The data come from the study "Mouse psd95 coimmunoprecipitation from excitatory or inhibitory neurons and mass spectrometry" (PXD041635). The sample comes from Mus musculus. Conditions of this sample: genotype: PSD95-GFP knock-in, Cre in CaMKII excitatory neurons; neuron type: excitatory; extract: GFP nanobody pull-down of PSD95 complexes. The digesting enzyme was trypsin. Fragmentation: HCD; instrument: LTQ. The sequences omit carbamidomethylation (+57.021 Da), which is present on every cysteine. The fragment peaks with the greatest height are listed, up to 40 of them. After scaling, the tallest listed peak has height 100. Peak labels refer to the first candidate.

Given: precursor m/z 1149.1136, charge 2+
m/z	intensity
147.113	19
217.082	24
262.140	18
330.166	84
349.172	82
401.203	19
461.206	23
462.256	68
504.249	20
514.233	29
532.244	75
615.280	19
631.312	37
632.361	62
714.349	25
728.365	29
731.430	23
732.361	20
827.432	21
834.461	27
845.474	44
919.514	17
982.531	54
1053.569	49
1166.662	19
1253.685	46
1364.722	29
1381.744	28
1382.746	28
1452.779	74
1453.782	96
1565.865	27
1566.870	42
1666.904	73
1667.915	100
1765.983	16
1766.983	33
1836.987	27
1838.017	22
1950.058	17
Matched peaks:
147.113,y1 +K
262.140,y2 +D
349.172,y3 +S
462.256,y4 +I
632.361,y6 +GI
731.430,y7 +V
845.474,y8 +N
982.531,y9 +H
1053.569,y10 +A
1166.662,y11 +L
1253.685,y12 +S
1381.744,y13 +Q
1565.865,y15 +LA
1666.904,y16 +T
1765.983,y17 +V
217.082,b2 +TD
330.166,b3 +L
461.206,b4 +M
532.244,b5 +A
631.312,b6 +V
732.361,b7 +T
1364.722,y13-NH3
1950.058,y19-H2O
514.233,b5-H2O
714.349,b7-H2O
827.432,b8-H2O
504.249,a5
1382.746,y13 isotope
1566.870,y15 isotope
1667.915,y16 isotope
Putative peptide: TDLMAVTLAQSLAHNVGIISDK (prob. 99%)
Precursor error: +1.3 ppm
Cleavages seen: 18 of 21
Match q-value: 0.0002
Residues the ladder does not order: T1-D2, L8-A9, G17-I18